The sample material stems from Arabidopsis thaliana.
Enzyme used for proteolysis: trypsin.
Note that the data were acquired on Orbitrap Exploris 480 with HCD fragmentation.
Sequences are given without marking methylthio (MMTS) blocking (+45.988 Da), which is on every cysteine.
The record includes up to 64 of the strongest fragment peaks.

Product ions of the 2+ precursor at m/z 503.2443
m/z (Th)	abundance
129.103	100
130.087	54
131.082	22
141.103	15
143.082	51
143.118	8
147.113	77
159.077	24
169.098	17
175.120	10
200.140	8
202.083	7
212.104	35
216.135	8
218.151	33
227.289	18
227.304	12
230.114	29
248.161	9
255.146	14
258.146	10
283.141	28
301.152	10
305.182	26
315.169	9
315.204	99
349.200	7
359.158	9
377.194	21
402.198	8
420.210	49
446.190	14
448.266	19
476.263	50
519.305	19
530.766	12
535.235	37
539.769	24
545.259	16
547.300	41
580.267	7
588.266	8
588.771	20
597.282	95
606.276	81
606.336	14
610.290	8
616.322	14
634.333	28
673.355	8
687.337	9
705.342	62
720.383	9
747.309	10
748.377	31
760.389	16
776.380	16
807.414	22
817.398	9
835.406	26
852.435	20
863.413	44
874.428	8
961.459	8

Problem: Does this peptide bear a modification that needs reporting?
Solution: Yes, record deamidation on N8.

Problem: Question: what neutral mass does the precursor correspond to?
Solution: The neutral mass is 1004.474 Da, from (m/z − 1.00728) × 2.

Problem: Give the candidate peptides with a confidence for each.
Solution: AASAVADN(deam)GTK [99%]

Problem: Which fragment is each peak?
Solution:
  129.103 y1-H2O
  130.087 y1-NH3
  143.082 b2
  147.113 y1
  212.104 b3-H2O
  230.114 b3
  248.161 y2
  258.146 internal SAV
  283.141 b4-H2O
  301.152 b4
  305.182 y3
  402.198 y4-H2O
  420.210 y4
  535.235 y5
  588.266 y6-H2O
  606.276 y6
  687.337 y7-H2O
  705.342 y7
  776.380 y8
  863.413 y9

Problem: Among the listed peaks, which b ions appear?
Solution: b2, b3 and b4.

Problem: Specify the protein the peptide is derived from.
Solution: Translocase of chloroplast 159, chloroplastic (TOC159, O81283), residues 354 to 364; the same sequence is also encoded elsewhere (other genes: 3).

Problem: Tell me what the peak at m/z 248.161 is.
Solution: It is y2 at m/z 248.161: the last 2 residues (TK), charge 1+.